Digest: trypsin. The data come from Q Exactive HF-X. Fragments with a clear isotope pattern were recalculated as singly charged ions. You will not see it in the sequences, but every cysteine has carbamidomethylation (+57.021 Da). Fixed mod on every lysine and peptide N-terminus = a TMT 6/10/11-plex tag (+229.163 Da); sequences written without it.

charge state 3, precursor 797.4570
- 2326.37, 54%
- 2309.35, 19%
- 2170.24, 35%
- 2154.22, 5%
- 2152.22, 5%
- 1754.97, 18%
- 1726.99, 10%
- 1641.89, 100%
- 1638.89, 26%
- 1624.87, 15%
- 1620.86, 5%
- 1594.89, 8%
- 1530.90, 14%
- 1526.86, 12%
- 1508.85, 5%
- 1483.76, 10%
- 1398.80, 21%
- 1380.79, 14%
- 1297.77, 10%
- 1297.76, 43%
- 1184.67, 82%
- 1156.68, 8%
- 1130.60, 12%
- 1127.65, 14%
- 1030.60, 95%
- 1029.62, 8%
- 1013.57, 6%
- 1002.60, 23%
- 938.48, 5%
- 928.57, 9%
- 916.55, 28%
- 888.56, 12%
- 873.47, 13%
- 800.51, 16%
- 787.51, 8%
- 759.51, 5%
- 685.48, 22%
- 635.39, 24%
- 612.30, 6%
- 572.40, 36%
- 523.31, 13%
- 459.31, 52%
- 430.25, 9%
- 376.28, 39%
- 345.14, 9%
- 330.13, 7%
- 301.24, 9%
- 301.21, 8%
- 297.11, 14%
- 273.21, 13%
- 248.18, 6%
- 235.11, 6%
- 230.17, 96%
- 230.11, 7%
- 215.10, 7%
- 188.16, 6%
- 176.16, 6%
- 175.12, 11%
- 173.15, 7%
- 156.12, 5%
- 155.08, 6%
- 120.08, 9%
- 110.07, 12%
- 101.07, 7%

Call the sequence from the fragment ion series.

The precursor at m/z 797.4570 with charge 3+ has a neutral mass of 2389.349 Da.

Starting from a proton (1.007), the b series reads from the N-terminus:
b1 301.21: +300.20 = A with the terminal +229.16
b2 430.25: +129.04 = E
b3 787.51: +357.26 = K(+229.16)
b4 916.55: +129.04 = E
b5 1030.60: +114.05 = N
b6 1127.65: +97.05 = P
b7 1184.67: +57.02 = G
b8 1297.76: +113.09 = L/I
b9 1398.80: +101.04 = T
b10 1526.86: +128.06 = Q
b11 1641.89: +115.03 = D
b12 1754.97: +113.08 = L/I
Last b -> MH+ - H2O (whole peptide): 617.38 = an open gap

Reading, N- to C-terminus: AEKENPGLTQDL(617.38 Da) (unresolved stretches are given as masses). Each L may be isoleucine.

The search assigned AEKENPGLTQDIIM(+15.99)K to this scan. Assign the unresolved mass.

The gap of 617.38 is IM(+15.99)K(+229.16), calculated 617.377.
Its calculated mass is 2389.350 Da, and the precursor gives 2389.349.

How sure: 99%
Peaks accounted for:
ion	m/z
y1	376.28
y2	523.31
b1	301.21
b2	430.25
b3	787.51
b4	916.55
b5	1030.60
b6	1127.65
b7	1184.67
b8	1297.76
b9	1398.80
b10	1526.86
b11	1641.89
b12	1754.97
y2-CH4SO	459.31
y3-CH4SO	572.40
y4-CH4SO	685.48
y5-CH4SO	800.51
y6-CH4SO	928.57
y7-CH4SO	1029.62
b5-NH3	1013.57
b9-H2O	1380.79
b10-H2O	1508.85
b11-NH3	1624.87
a1	273.21
a3	759.51
a4	888.56
a5	1002.60
a7	1156.68
a12	1726.99
int PG	155.08
int TQ	230.11
int TQD	345.14
int PGLTQD	612.30
immonium Q	101.07
whole tag	230.17